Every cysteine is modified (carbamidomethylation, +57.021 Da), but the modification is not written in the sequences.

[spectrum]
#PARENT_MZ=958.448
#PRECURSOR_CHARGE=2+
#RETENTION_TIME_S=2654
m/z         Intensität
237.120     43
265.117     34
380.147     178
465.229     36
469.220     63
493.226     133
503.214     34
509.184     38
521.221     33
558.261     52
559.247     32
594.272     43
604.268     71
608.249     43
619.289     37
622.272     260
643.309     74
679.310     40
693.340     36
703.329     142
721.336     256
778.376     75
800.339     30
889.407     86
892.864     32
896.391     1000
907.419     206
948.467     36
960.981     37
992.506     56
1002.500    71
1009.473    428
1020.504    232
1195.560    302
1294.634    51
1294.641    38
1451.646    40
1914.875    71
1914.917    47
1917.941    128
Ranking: {"TYDLEVWLPSQDMYR": 0.99}
Theoretical neutral mass: 1914.8822 Da | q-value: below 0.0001 | Protein: Serine--tRNA ligase (serS, B8GX53) | Position in protein: 389-403 | Species: Caulobacter vibrioides | Precursor neutral mass: 1914.881 Da | Order not fixed by the main ion series: T1-Y2, P9-D12, M13-R15
Peak identities:
  237.120 a2
  265.117 b2
  380.147 b3
  469.220 y3
  493.226 b4
  521.221 YDLE internal
  594.272 a5
  604.268 b5-H2O
  622.272 b5
  693.340 a6
  703.329 b6-H2O
  721.336 b6
  889.407 b7-H2O
  896.391 y7
  907.419 b7
  992.506 a8
  1002.500 b8-H2O
  1009.473 y8
  1020.504 b8
  1195.560 y9
  1294.634 y10

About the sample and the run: Species sampled: Caulobacter vibrioides NA1000. The sample: strain: NA1000; material: whole cells. Proteins were subjected to digestion with trypsin. The mass spectrometer used for acquisition was timsTOF Pro.